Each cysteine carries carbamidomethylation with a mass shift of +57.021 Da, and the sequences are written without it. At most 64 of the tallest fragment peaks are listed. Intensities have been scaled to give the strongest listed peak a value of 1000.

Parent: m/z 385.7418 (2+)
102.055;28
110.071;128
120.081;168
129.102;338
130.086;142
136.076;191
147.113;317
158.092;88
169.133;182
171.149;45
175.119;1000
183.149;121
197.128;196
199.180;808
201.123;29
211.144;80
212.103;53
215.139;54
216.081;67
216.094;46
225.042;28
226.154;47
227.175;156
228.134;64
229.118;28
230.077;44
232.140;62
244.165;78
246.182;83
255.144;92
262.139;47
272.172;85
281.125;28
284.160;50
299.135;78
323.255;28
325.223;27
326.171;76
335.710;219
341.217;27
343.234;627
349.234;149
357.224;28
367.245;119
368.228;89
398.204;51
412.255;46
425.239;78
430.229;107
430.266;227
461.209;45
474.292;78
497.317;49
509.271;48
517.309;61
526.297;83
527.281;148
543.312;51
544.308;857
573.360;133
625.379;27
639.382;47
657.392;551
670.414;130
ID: no reliable match
Neutral mass: 769.469 Da

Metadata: Sample details: organism: microbial mat metagenome (Epsilon- and Gammaproteobacteria); material: filamentous microbial biofilm; setting: shallow-water marine gas vent, about 3 m depth; extract: total protein, Laemmli buffer and urea, in-gel trypsin digest; method: label-free nanoLC-MS/MS, C18, Q Exactive HF, data-dependent acquisition. The peptides come from proteins digested with trypsin.